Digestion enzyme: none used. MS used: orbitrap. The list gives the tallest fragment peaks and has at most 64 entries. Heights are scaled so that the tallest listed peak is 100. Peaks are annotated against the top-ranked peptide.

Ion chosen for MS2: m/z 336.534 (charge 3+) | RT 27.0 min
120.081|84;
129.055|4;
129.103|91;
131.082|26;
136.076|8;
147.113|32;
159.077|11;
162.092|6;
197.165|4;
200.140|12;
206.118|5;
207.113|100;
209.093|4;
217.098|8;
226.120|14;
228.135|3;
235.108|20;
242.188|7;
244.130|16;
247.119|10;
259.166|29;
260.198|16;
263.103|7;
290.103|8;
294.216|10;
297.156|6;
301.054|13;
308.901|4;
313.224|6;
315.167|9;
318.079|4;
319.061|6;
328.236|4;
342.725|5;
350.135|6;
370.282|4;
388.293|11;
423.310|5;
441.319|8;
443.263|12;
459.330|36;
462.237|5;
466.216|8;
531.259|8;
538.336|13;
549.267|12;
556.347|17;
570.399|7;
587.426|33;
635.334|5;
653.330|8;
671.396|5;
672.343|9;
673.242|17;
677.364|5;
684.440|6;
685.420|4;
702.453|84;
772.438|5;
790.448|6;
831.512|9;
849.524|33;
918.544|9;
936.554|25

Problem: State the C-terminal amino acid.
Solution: K (lysine).

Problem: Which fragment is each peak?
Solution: 207.113 int. SF-CO | 129.103 y1-H2O | 702.453 y6 | 120.081 Imm-F | 459.330 y4 | 587.426 y5 | 849.524 y7 | 147.113 y1 | 131.082 a2 | 936.554 y8 | 235.108 int. SF | 260.198 y2 | 244.130 int. DK | 443.263 int. DKAK | 200.140 int. KA | 549.267 b5 | 388.293 y3 | 159.077 b2 | 294.216 y5 2+ | 315.167 int. DKA | 831.512 y7-H2O | 918.544 y8-H2O | 441.319 y4-H2O | 217.098 int. SF-H2O | 531.259 b5-H2O | 263.103 int. FD | 242.188 y2-H2O | 570.399 y5-NH3 | 313.224 int. AKL | 684.440 y6-H2O | 350.135 int. SFD | 462.237 int. FDKA | 342.725 y6-H2O 2+ | 685.420 y6-NH3 | 370.282 y3-H2O | 328.236 int. KAK

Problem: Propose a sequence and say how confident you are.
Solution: ASFDKAKLK
Reliability: 0.99
Not ruled out: nothing close

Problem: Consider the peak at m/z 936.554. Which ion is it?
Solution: The ion y8 gives the peak at m/z 936.554; it corresponds to the last 8 residues (SFDKAKLK), charge 1+.

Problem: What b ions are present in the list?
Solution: b2 and b5.